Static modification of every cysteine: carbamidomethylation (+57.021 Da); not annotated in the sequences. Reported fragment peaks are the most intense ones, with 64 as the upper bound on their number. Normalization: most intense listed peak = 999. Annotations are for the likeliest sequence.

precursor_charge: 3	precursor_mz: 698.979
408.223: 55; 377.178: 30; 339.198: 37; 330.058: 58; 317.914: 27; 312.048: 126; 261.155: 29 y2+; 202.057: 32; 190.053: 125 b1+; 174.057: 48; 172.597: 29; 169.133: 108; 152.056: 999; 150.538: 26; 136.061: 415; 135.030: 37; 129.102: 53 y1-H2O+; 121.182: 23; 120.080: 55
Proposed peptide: [Acetyl]-M[Oxidation]EVS[Phospho]PLQPVNENMQVNK - tentative, 40% / [Acetyl]-MEVS[Phospho]PLQPVNENM[Oxidation]QVNK - speculative, 20%
The site of the modification is ambiguous.

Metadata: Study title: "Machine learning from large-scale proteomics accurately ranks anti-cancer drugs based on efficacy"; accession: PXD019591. The material is from Homo sapiens. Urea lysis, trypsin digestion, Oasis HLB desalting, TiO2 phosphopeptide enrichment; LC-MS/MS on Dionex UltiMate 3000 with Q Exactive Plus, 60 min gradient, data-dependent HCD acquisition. The sample: material: cancer cell line. The protein sample was treated with trypsin for digestion. The mass spectrometer used for acquisition was Q Exactive Plus.